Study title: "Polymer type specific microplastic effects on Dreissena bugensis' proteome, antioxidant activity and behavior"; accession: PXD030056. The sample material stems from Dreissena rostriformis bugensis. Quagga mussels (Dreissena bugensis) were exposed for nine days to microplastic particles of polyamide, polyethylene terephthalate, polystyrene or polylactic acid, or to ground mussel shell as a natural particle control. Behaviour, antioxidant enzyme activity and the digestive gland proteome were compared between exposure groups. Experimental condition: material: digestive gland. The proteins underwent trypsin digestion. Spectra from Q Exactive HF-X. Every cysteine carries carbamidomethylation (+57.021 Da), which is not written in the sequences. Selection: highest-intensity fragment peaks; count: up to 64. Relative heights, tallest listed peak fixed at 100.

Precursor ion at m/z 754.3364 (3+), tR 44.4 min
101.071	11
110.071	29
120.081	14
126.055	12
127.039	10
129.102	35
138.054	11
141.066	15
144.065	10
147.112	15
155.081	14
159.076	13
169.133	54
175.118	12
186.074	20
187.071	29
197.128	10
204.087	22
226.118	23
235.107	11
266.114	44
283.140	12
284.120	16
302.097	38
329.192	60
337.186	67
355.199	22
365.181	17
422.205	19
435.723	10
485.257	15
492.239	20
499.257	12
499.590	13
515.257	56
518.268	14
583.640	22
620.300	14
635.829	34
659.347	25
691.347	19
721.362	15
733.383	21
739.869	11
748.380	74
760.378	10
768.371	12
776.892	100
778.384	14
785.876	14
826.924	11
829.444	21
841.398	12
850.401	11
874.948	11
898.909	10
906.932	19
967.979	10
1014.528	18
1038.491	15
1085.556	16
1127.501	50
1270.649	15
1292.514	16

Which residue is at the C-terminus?
K = lysine.

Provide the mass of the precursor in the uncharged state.
The m/z less the proton mass (1.00728), all multiplied by 3, is 2259.987 Da.

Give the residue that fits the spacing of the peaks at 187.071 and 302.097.
Here the gap is 115.026, a match for aspartate (D) with its residue mass of 115.027.

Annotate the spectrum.
ion	m/z
y_1	147.112
y_5	492.239
y_6	620.300
y_7	733.383
y_8++	435.723
y_9++	485.257
y_13++	721.362
y_14++	785.876
y_16++	906.932
b_2	187.071
b_3	302.097
b_11	1292.514
y_1-H2O	129.102
y_15-NH3++	841.398
a_2	159.076
Q immonium	101.071
H immonium	110.071
F immonium	120.081

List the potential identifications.
ADDFNQESNRDVHLQSGSNK, 0.90

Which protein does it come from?
Uncharacterized protein (DPMN_074712, A0A9D4BEA1, Dreissena polymorpha), residues 295 to 314.

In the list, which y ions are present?
y1, y5, y6, y7, y8, y9, y13, y14 and y16.